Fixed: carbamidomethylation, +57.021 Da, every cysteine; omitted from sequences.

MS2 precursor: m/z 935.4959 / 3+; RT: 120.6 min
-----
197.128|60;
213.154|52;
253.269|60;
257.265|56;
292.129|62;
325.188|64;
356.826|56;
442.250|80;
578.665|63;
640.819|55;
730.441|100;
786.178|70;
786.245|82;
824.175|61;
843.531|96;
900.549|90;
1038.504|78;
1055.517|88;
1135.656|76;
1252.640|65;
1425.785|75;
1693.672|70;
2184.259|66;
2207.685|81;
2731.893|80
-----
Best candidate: FLVEEHQATPVQYGAYAGIGGIGSVIK, 60% or something else, 40%
Neutral mass: 2803.466 Da
Assignments: y8 (730.441), y9 (843.531), y10 (900.549), y15 (1425.785), b9 (1055.517), b9-NH3 (1038.504), int YGA (292.129), int PVQ (325.188)

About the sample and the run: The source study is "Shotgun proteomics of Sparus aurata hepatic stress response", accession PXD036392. The origin of the sample is Sparus aurata. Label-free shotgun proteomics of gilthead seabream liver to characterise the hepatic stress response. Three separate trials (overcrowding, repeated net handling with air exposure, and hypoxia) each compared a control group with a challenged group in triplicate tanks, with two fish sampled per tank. Experimental condition: material: liver; trial: overcrowding; time: 54 days. The proteins had been digested by trypsin. Data were collected on Q Exactive.